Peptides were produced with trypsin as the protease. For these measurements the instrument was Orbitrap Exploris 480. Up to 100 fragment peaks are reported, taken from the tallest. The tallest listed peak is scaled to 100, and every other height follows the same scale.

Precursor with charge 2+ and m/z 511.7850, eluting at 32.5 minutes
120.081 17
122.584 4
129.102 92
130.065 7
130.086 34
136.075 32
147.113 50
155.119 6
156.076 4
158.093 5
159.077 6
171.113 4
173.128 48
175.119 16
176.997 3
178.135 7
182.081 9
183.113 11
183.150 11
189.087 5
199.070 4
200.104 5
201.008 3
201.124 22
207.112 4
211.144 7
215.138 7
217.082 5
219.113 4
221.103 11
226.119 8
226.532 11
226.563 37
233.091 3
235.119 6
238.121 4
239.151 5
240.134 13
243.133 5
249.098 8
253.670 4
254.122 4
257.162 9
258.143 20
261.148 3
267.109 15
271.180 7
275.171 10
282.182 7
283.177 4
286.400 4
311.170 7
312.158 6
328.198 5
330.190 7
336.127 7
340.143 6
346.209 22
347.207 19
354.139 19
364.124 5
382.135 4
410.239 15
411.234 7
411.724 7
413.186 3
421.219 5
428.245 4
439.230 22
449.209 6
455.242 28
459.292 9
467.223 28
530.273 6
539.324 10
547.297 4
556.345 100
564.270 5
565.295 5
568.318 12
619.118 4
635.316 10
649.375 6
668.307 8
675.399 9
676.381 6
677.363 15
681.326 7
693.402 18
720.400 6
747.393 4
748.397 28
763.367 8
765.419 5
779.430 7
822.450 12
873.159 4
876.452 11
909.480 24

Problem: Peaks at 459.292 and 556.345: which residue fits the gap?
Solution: The gap is 97.053, which matches proline (P), residue mass 97.053.

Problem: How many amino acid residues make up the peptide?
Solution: Residue count: 9.

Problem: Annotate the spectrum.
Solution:
147.113	y1 +K
275.171	y2 +Q
346.209	y3 +A
459.292	y4 +L
556.345	y5 +P
693.402	y6 +H
347.207	y6 2+
822.450	y7 +E
411.724	y7 2+
909.480	y8 +S
455.242	y8 2+
201.124	b2 +LS
467.223	b4 +EH
564.270	b5 +P
677.363	b6 +L
748.397	b7 +A
876.452	b8 +Q
129.102	y1-H2O
130.086	y1-NH3
257.162	y2-H2O
258.143	y2-NH3
328.198	y3-H2O
539.324	y5-NH3
676.381	y6-NH3
183.113	b2-H2O
312.158	b3-H2O
449.209	b4-H2O
173.128	a2
439.230	a4
720.400	a7
183.150	PL-CO internal
189.087	SE-CO internal
199.070	SE-H2O internal
200.104	AQ internal
211.144	PL internal
217.082	SE internal
235.119	HP internal
249.098	EH-H2O internal
267.109	EH internal
282.182	PLA internal
336.127	SEH-H2O internal
354.139	SEH internal
410.239	PLAQ internal

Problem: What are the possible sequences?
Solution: LSEHPLAQK
Reliability: 99%
Runners-up: none

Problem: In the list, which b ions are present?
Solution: b2, b4, b5, b6, b7 and b8.

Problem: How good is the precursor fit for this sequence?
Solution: Calculated m/z 511.7851 implies an error of -0.2 ppm.

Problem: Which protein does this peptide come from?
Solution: L-asparaginase/GlutRNAGln amidotransferase subunit D (Ferpe_1903, H9UEK9), residues 300 to 308.

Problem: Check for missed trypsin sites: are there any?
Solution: No site was missed.